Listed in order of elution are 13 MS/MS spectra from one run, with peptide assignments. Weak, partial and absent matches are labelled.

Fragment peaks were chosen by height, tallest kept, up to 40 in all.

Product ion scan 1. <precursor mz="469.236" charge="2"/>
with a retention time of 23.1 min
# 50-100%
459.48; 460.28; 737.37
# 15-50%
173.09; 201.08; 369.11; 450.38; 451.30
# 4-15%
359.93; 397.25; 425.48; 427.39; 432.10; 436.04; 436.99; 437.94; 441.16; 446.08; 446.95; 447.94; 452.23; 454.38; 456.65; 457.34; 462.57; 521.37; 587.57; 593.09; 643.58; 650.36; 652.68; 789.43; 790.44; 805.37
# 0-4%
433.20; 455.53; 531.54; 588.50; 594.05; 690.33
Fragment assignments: p-H2O 2+ (460.28) | y6 (737.37) | a2 (173.09) | y6 2+ (369.11) | b2 (201.08) | y4 (521.37)
Proposed peptide: SLSEM[Oxidation]NLK
How sure: 70%
Other possibilities: none found

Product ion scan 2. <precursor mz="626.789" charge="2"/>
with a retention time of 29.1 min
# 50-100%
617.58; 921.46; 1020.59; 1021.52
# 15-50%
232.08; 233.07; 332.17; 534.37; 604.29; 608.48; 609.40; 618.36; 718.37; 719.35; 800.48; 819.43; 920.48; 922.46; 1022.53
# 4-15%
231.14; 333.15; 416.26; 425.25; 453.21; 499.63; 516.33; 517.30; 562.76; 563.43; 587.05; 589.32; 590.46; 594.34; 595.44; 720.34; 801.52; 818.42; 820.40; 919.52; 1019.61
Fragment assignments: no ion series assigned
Proposed peptide: no confident match

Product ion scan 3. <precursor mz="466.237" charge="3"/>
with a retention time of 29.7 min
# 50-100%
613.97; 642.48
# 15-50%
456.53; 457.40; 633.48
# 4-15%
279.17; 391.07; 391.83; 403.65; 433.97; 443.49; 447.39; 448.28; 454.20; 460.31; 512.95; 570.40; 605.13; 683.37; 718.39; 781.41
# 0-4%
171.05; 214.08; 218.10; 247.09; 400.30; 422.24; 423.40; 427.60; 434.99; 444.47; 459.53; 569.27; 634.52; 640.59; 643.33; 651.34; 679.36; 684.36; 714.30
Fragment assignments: y12 2+ (642.48) | y11 2+ (613.97) | y12-H2O 2+ (633.48) | y11-H2O 3+ (403.65) | y11-H2O 2+ or y11-NH3 2+ (605.13) | y9 2+ (512.95) | y10 2+ (570.40) | b2 (171.05)
Proposed peptide: LGSDGIYEKEGTK
How sure: 85%
Other possibilities: none found
Calculated monoisotopic mass: 1395.6882 Da

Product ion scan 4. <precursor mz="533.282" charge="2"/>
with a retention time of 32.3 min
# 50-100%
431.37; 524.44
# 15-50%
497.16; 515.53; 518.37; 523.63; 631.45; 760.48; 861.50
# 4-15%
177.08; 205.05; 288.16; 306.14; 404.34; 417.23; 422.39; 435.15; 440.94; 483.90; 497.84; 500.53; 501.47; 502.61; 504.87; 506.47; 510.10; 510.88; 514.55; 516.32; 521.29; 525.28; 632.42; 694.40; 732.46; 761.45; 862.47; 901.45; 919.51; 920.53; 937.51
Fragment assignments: p-H2O 2+ (524.44) | y7 2+ (431.37) | y7 (861.50) | y6 (760.48) | y5 (631.45) | y4 (518.37) | b8 (919.51) | y7-H2O 2+ (422.39) | y7 13C (862.47) | a2 (177.08) | y5 13C (632.42) | y8 2+ (504.87) | y6 13C (761.45) | b8 13C (920.53) | b4-H2O (417.23) | b2 (205.05) | b3 (306.14) | y3 (404.34) | b3-H2O (288.16) | b4 (435.15) | b8-H2O (901.45)
Proposed peptide: GFTELNKEK
How sure: 99%
Other possibilities: none found
Calculated monoisotopic mass: 1064.5502 Da

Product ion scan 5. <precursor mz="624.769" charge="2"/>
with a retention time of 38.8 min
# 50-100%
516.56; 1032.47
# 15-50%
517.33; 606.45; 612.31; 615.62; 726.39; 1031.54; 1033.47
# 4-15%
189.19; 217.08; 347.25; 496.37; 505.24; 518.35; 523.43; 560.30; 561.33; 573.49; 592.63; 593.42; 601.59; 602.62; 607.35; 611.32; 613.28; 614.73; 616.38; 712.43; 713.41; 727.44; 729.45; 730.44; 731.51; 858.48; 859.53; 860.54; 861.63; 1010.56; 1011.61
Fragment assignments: no ion series assigned
Proposed peptide: unidentified

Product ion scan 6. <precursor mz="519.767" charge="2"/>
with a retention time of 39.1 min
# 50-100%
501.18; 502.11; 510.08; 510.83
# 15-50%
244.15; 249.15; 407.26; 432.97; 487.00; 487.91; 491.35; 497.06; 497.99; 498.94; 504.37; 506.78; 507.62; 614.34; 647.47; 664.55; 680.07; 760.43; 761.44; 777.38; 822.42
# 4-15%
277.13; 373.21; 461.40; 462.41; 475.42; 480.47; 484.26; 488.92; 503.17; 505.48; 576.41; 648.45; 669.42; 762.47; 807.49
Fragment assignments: p-H2O 2+ (510.83) | b4-H2O (501.18) | y3 (407.26) | b6-H2O (777.38) | b5-H2O (614.34) | y2 (244.15) | a2 (249.15) | b2 (277.13) | b3-H2O (373.21)
Proposed peptide: EFNQIYPK
How sure: 70%
Other possibilities: none found

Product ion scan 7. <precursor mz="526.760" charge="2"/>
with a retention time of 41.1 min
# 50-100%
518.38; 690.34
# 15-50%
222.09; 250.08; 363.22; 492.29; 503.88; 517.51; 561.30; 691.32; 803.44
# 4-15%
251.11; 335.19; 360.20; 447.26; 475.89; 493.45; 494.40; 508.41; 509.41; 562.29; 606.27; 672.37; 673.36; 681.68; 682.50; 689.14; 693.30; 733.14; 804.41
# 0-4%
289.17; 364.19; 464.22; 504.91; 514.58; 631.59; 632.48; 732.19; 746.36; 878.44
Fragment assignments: no ion series assigned
Proposed peptide: none found

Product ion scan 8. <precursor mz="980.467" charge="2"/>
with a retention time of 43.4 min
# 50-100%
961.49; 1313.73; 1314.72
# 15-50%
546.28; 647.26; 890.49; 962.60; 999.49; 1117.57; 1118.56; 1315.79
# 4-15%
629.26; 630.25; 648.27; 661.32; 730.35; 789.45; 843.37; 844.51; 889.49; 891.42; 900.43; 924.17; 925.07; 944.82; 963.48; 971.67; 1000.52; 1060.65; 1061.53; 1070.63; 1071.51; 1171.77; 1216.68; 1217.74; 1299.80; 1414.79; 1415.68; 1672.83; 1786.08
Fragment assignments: no ion series assigned
Proposed peptide: unknown

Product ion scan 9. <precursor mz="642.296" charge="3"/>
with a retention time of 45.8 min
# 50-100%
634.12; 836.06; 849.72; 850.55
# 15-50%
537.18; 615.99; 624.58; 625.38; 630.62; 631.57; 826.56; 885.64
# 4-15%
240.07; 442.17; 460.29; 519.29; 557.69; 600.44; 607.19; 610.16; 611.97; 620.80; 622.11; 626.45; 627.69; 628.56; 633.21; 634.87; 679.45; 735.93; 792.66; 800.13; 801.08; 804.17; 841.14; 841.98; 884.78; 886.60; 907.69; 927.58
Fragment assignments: no ion series assigned
Proposed peptide: no reliable match

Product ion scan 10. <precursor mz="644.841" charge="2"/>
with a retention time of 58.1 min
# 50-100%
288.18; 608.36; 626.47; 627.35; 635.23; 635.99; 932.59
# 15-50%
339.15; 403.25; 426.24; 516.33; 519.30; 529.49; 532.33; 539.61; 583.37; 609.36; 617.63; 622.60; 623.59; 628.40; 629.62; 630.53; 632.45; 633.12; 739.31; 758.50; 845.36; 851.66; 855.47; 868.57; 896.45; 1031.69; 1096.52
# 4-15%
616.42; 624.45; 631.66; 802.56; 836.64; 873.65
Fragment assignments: b6-NH3 or y5-H2O (627.35) | y8 (932.59) | y2 (288.18) | y4 (532.33) | y7 (845.36) | y6 (758.50) | y3 (403.25) | y9 (1031.69) | b10-H2O (1096.52) | b4-H2O (426.24) | b8-H2O (868.57) | y9 2+ (516.33) | b3-H2O (339.15) | a6 (616.42)
Proposed peptide: EQVSSIIEDIR
How sure: 99%
Other possibilities: none found
Calculated monoisotopic mass: 1287.6670 Da

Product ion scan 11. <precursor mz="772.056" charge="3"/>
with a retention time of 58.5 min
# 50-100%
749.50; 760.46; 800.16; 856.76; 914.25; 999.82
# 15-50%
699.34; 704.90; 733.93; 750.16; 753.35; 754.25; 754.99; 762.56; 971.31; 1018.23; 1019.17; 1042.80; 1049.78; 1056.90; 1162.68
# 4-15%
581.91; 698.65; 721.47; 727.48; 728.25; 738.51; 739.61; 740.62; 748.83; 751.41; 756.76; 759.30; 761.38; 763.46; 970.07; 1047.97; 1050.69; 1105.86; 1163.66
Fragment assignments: y15 2+ (800.16) | y16 2+ (856.76) | y19 2+ (999.82) | y17 2+ or b9 (914.25) | y14 2+ (749.50) | y18 2+ (971.31) | y20 3+ (704.90) | y20 2+ (1056.90) | y21 3+ (733.93)
Proposed peptide: DSNGNDLTPELIGNINTDKVGK
How sure: 90%
Other possibilities: none found
Calculated monoisotopic mass: 2313.1448 Da

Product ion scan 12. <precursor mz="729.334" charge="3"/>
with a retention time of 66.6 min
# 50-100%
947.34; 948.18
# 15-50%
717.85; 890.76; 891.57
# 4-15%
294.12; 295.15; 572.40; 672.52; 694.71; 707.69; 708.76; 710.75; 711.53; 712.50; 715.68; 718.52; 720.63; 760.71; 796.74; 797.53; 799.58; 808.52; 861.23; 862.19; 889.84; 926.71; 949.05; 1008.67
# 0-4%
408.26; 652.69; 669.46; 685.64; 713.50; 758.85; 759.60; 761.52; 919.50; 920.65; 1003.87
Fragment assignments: no ion series assigned
Proposed peptide: none found

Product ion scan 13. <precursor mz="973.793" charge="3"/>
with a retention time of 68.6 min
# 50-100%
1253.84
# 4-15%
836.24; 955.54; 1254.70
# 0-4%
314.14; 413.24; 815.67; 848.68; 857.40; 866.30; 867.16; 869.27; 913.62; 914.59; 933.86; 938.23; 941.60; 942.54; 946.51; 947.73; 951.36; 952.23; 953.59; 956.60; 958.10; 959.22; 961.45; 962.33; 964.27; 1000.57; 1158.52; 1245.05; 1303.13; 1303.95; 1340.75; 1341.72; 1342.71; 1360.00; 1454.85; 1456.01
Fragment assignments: no ion series assigned
Proposed peptide: not identified

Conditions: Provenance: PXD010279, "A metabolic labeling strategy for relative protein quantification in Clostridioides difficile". The sample material stems from Clostridioides difficile 630. Sample conditions: strain: 630Δerm; material: cells; extract: cytosolic protein fraction; medium: brain heart infusion (BHI) complex medium; time: late exponential phase; internal standard: 15N-labelled cells grown on 15N-CDCM. Protease used: trypsin. The mass spectrometer used was LTQ Orbitrap Velos, with CID as the fragmentation method. Fragment m/z values are accurate only to about 0.5.